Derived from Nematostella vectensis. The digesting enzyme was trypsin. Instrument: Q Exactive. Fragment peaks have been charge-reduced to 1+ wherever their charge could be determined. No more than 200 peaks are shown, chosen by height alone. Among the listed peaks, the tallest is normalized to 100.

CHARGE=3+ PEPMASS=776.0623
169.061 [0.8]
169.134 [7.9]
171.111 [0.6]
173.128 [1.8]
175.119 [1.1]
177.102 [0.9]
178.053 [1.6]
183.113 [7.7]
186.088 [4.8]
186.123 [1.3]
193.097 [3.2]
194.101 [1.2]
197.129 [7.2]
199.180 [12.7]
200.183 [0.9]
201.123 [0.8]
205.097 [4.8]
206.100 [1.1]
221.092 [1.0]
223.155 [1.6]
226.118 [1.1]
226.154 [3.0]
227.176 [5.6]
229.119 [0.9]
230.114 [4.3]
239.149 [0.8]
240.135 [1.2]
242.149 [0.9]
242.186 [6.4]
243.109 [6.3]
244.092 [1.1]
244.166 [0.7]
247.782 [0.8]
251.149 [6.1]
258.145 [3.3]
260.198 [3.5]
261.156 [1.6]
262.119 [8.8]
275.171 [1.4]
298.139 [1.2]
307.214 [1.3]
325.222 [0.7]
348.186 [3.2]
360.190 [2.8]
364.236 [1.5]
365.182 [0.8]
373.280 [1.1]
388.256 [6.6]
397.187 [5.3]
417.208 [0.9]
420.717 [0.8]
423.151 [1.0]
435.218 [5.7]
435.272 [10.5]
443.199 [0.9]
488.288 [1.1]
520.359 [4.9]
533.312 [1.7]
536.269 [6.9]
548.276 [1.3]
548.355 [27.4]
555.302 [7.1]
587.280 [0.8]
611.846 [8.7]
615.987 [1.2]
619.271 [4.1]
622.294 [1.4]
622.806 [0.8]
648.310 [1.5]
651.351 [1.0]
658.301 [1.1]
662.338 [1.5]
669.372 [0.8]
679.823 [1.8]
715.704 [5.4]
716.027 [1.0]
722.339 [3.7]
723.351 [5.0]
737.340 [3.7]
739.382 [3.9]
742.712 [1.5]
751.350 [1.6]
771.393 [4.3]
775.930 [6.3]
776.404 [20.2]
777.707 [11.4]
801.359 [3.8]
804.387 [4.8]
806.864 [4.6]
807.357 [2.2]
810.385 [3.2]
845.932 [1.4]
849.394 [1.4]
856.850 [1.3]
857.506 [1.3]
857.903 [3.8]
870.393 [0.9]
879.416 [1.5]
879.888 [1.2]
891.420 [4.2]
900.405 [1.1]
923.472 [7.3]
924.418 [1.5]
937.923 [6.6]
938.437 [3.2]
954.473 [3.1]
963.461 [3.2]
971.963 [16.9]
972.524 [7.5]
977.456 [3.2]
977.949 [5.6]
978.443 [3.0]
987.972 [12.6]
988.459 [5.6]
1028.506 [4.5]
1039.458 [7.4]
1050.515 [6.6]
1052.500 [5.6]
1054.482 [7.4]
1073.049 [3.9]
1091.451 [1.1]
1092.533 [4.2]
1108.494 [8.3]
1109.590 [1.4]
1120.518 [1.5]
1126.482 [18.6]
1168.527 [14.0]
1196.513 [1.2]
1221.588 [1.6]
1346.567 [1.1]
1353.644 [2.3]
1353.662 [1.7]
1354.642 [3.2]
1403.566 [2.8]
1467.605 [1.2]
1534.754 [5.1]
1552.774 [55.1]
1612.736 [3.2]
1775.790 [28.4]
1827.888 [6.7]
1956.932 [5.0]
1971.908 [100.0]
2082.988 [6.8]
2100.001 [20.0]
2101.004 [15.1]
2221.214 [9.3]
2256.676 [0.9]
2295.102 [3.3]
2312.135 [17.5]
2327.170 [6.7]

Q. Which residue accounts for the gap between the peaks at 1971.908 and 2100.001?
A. The two peaks differ by 128.093; this matches lysine (K), residue mass 128.095.

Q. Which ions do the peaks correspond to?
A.
y2: 260.198
y3: 373.280
y4: 533.312
y7: 891.420
y8: 1054.482
y9: 1168.527
y11: 1353.644
y14: 1612.736
y14 2+: 806.864
y15: 1775.790
y16 2+: 937.923
y17: 1971.908
y18: 2100.001
y18 2+: 1050.515
b2: 227.176
b17 2+: 977.456
y2-H2O: 242.186
y15-NH3 2+: 879.888
y17-NH3 2+: 977.949
y18-NH3: 2082.988
b3-H2O 2+: 169.134
a2: 199.180
internal-KPV: 325.222
internal-PVY: 360.190
internal-YGSD: 423.151
internal-KPVY: 488.288
internal-PVYGSD: 619.271
a2 M+1: 200.183
y17-NH3 2+ M+1: 978.443
y11 M+1: 1354.642
y18 M+1: 2101.004

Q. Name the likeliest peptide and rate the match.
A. ILKPVYGSDGKNYDNEC[+57.0215]LLK [0.99]

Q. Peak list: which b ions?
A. b2 and b17.

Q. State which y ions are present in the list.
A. y2, y3, y4, y7, y8, y9, y11, y14, y15, y16, y17 and y18.

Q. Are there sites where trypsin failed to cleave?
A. missed=1; after K11.